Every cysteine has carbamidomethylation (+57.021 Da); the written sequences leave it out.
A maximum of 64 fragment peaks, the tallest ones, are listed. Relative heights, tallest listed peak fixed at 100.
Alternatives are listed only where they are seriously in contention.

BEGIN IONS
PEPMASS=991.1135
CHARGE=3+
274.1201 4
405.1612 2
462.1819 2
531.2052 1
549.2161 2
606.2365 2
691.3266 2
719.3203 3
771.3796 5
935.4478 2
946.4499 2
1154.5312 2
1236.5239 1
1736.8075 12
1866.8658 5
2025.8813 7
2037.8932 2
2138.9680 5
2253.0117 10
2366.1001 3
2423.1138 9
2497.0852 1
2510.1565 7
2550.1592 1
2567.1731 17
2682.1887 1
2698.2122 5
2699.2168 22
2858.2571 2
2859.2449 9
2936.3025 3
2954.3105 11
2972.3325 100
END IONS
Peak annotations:
2567.1731,y23
1736.8075,y15
2253.0117,y19
2423.1138,y21
2025.8813,y17
2510.1565,y22
2138.9680,y18
2698.2122,y24
771.3796,y7
274.1201,b2
719.3203,b7
2366.1001,y20
946.4499,b9
1154.5312,y10
606.2365,b6
405.1612,b3
549.2161,b5
462.1819,b4
2037.8932,b18
691.3266,a7
2858.2571,y25
2550.1592,y23-NH3
531.2052,b5-H2O
Proposed peptide: LCMGSGLNLCEPNNKEGYYGYTGAFR
Assignment confidence: 99%
Mods: only the fixed ones
Formula: C128H191N35O41S3
Share of listed intensity explained: 41%
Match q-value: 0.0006
Protein match: Serotransferrin (TF, P02787)
Protein's organism: Homo sapiens
Precursor neutral mass: 2970.319 Da
Residues whose order the peaks leave open: C10-E11, P12-E16, G17-Y18, G20-R26

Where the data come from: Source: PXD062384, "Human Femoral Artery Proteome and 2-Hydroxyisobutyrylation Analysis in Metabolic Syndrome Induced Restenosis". Sample origin: Homo sapiens. Proteins were cut into peptides with trypsin. Instrument: timsTOF Pro. Note that fragments of known charge are reported as if singly charged.